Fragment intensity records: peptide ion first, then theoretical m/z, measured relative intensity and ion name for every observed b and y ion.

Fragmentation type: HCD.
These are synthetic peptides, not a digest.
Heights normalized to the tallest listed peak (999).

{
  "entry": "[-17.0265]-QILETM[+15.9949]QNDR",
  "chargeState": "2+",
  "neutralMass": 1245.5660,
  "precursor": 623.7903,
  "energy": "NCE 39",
  "ions": [[175.119, 999, "y1"], [225.123, 130, "b2"], [290.146, 310, "y2"], [338.207, 340, "b3"], [340.145, 80, "y5^2"], [390.669, 70, "y6^2"], [404.189, 529, "y3"], [455.190, 20, "y7^2"], [467.250, 40, "b4"], [532.247, 919, "y4"], [568.298, 40, "b5"], [679.283, 380, "y5"], [780.331, 649, "y6"], [909.373, 250, "y7"], [1022.457, 30, "y8"]]
}

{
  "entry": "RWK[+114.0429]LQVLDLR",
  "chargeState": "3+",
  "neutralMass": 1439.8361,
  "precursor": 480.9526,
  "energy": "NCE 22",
  "ions": [[175.119, 50, "y1"], [258.661, 40, "y4^2"], [288.203, 509, "y2"], [293.166, 90, "b3^2"], [308.195, 80, "y5^2"], [343.188, 70, "b2"], [349.708, 270, "b4^2"], [372.224, 100, "y6^2"], [403.230, 320, "y3"], [413.738, 669, "b5^2"], [428.766, 40, "y7^2"], [463.272, 639, "b6^2"], [516.314, 999, "y4"], [519.814, 120, "b7^2"], [549.835, 30, "y8^2"], [577.327, 200, "b8^2"], [585.326, 130, "b3"], [615.382, 909, "y5"], [698.410, 190, "b4"], [743.441, 350, "y6"], [826.468, 160, "b5"], [856.525, 50, "y7"], [925.537, 40, "b6"]]
}

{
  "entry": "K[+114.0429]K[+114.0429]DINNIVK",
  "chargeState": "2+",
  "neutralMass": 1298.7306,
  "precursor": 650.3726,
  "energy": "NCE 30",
  "ions": [[147.113, 639, "y1"], [246.181, 739, "y2"], [359.265, 110, "y3"], [414.222, 100, "b5^2"], [471.244, 500, "b6^2"], [473.308, 120, "y4"], [485.283, 360, "b2"], [527.786, 420, "b7^2"], [577.320, 50, "b8^2"], [587.351, 240, "y5"], [600.310, 210, "b3"], [700.435, 220, "y6"], [713.394, 220, "b4"], [815.462, 999, "y7"], [827.437, 220, "b5"], [941.480, 460, "b6"], [1054.564, 599, "b7"], [1057.600, 340, "y8"], [1153.632, 380, "b8"]]
}

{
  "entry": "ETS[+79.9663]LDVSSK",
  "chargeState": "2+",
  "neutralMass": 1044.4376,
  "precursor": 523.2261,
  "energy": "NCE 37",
  "ions": [[147.113, 300, "y1"], [231.098, 30, "b2"], [234.145, 400, "y2"], [321.177, 849, "y3"], [420.245, 470, "y4"], [535.272, 999, "y5"], [648.356, 160, "y6"], [815.355, 20, "y7"]]
}

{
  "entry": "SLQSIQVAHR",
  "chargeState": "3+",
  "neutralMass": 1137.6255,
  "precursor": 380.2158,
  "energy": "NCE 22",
  "ions": [[175.119, 111, "y1"], [192.111, 19, "y3^2"], [201.123, 500, "b2"], [241.645, 37, "y4^2"], [305.675, 130, "y5^2"], [312.178, 148, "y2"], [329.182, 185, "b3"], [362.217, 111, "y6^2"], [383.215, 407, "y3"], [405.733, 592, "y7^2"], [416.214, 37, "b4"], [469.762, 999, "y8^2"], [482.283, 389, "y4"], [526.304, 74, "y9^2"], [610.342, 351, "y5"], [723.426, 111, "y6"], [810.458, 74, "y7"]]
}

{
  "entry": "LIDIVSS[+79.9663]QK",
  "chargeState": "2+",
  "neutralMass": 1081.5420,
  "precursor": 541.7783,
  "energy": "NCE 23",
  "ions": [[147.113, 20, "y1"], [227.175, 370, "b2"], [342.202, 180, "b3"], [442.170, 40, "y3"], [455.286, 80, "b4"], [485.236, 40, "y8^2"], [529.202, 110, "y4"], [554.355, 50, "b5"], [628.270, 220, "y5"], [641.387, 20, "b6"], [741.354, 100, "y6"], [856.381, 999, "y7"], [969.465, 80, "y8"]]
}

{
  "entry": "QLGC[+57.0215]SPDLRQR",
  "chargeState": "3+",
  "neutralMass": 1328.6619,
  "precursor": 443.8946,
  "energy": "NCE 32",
  "ions": [[175.119, 100, "y1"], [242.150, 30, "b2"], [286.685, 999, "y4^2"], [299.171, 40, "b3"], [303.178, 40, "y2"], [344.198, 30, "y5^2"], [392.725, 190, "y6^2"], [436.241, 400, "y7^2"], [516.256, 110, "y8^2"], [544.767, 869, "y9^2"], [572.363, 30, "y4"], [601.309, 90, "y10^2"]]
}